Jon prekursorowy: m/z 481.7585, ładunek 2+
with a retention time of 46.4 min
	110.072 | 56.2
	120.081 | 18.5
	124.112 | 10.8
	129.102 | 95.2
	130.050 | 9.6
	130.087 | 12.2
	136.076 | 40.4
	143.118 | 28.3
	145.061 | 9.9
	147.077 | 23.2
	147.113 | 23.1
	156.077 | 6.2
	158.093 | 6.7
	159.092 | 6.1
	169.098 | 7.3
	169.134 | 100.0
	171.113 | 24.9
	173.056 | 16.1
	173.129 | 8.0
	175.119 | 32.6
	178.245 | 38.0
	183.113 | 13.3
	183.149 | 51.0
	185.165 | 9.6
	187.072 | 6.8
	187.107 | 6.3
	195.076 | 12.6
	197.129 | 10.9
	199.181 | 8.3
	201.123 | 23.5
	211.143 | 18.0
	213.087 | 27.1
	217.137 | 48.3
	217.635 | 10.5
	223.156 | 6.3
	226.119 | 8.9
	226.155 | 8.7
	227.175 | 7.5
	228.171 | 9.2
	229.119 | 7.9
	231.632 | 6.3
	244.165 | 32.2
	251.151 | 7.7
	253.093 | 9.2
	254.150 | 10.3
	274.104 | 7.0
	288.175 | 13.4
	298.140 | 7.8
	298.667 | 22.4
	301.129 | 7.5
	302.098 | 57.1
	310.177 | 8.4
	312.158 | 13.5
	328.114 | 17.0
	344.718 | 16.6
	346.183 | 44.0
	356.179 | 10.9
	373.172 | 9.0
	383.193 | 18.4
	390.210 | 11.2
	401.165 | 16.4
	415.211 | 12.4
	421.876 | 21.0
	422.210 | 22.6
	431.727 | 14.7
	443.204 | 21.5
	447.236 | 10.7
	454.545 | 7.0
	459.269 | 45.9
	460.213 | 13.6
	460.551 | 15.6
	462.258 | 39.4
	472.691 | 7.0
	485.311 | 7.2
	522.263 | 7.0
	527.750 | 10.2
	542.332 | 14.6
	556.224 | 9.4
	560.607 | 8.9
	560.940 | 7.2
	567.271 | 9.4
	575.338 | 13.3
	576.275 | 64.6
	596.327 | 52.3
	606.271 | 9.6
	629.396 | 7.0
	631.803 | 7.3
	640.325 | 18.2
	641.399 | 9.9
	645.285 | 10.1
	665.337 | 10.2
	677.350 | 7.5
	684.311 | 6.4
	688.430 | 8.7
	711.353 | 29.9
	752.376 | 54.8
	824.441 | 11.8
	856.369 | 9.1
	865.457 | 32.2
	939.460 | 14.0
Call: PLSAFHYK (prob. 75%)
Observed mass: 961.502 Da
Annotation:
129.102 → y1-H2O+
110.072 → imm H
752.376 → y6+
183.149 → a2+
136.076 → imm Y
865.457 → y7+
147.113 → y1+
120.081 → imm F
211.143 → b2+
130.087 → y1-NH3+
447.236 → y3+
665.337 → y5+
310.177 → y2+

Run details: The sample derives from Moorella thermoacetica ATCC 39073. Conditions of this sample: strain: ATCC 39073. The digesting enzyme was trypsin. Measured on Orbitrap Fusion Lumos (HCD).